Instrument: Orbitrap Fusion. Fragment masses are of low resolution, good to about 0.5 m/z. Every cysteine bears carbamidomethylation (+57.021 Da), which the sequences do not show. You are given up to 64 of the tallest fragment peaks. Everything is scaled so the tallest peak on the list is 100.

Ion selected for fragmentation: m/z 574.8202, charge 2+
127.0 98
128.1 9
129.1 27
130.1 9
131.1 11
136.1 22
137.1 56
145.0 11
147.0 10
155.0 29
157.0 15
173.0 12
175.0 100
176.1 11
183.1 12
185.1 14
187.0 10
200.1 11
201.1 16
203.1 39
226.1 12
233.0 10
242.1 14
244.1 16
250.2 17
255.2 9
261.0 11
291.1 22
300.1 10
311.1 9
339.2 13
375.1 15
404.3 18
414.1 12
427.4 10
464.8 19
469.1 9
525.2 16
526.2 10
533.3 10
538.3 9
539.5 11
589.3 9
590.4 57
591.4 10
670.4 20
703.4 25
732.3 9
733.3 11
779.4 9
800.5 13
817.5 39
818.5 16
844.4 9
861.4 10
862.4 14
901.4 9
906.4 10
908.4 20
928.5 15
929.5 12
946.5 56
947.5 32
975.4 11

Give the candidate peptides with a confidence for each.
1. AMENIGELK[Label:13C(6)15N(2)]K[Label:13C(6)15N(2)] - 99%

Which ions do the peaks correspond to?
m/z 175.0: a2
m/z 590.4: y5
m/z 946.5: y8
m/z 137.1: y1-H2O
m/z 817.5: y7
m/z 203.1: b2
m/z 947.5: y8 iso1
m/z 155.0: y1
m/z 703.4: y6
m/z 291.1: y2
m/z 404.3: y3
m/z 818.5: y7 iso1
m/z 928.5: y8-H2O
m/z 185.1: b2-H2O
m/z 800.5: y7-NH3
m/z 539.5: y9++
m/z 591.4: y5 iso1
m/z 533.3: y4

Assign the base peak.
The signal at m/z 175.0 is annotated a2: the first 2 residues (AM), charge 1+, minus CO.

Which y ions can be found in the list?
y1, y2, y3, y4, y5, y6, y7, y8 and y9.

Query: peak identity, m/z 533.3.
The ion y4 gives the peak at m/z 533.3; it corresponds to the last 4 residues (ELKK), charge 1+.

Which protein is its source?
Probable ATP-dependent RNA helicase DDX46 (DDX46, Q7L014), residues 178 to 187.